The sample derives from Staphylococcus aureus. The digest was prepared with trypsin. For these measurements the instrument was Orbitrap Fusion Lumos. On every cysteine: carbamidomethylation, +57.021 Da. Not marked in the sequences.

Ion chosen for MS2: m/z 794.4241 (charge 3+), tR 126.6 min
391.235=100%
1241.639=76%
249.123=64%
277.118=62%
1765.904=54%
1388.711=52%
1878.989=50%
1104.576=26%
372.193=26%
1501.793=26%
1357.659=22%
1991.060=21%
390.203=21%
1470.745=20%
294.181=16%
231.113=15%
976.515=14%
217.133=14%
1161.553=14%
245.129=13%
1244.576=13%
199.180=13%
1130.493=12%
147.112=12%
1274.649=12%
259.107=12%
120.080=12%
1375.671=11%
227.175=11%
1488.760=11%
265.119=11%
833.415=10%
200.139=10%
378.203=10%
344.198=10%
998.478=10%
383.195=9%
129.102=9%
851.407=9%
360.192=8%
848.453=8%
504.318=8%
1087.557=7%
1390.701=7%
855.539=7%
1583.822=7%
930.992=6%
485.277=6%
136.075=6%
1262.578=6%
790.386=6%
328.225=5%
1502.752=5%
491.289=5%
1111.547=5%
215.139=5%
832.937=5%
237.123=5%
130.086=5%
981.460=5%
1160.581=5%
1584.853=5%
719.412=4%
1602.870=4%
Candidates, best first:
  EFILLTYLFHQQENTLPFK [99%]
Modified residues: none
Share of listed intensity explained: 77%
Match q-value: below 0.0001
Protein match: HTH-type transcriptional regulator SarS (sarS, Q7A2Y8)
Species: Staphylococcus aureus
Neutral mass: 2380.250 Da
Order taken from the database: E1-F2, N14-T15
Explained peaks: {"y1": 147.112, "y2": 294.181, "y3": 391.235, "y4": 504.318, "y6": 719.412, "y7": 848.453, "y8": 976.515, "y9": 1104.576, "y10": 1241.639, "y11": 1388.711, "y12": 1501.793, "y13^2+": 832.937, "y14": 1765.904, "y15": 1878.989, "b2": 277.118, "b3": 390.203, "b16": 1991.060, "y1-H2O": 129.102, "y1-NH3": 130.086, "y9-NH3": 1087.557, "y15-H2O^2+": 930.992, "b2-H2O": 259.107, "b3-H2O": 372.193, "b4-H2O": 485.277, "a2": 249.123, "int IL-CO": 199.180, "int LT": 215.139, "int PF-CO": 217.133, "int IL": 227.175, "int TY-CO": 237.123, "int PF": 245.129, "int TY": 265.119, "int LLT": 328.225, "int LTY-H2O": 360.192, "int LTY": 378.203, "int LLTY": 491.289, "immonium F": 120.080, "immonium Y": 136.075}